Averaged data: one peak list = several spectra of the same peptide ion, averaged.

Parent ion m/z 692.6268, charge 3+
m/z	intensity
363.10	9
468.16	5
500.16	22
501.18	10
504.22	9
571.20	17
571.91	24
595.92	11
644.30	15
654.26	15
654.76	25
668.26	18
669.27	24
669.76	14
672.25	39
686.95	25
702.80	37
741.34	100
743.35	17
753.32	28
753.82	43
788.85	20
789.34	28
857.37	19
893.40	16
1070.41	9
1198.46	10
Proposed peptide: MC[Carbamidomethyl]AHATPNGEEHPENPER
Conf.: confident, 99%
Elemental formula: C83H126N28O31S2 | Calculated mass: 2074.8585 Da | Stretches of unproven order: M1-A3, N8-E10, E14-R18
Peak assignments:
741.34,y6
753.82,y13 2+ isotope
672.25,b6
702.80,y12 2+
753.32,y13 2+
789.34,y14 2+ isotope
686.95,p-NH3 3+
571.91,y15 3+
500.16,b4
788.85,y14 2+
857.37,y15 2+
668.26,b12 2+
571.20,b5
644.30,y5
654.26,y11 2+
1198.46,b11
363.10,b3
504.22,y8 2+

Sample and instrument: The sample comes from Zea mays. Fragmentation was carried out by CID.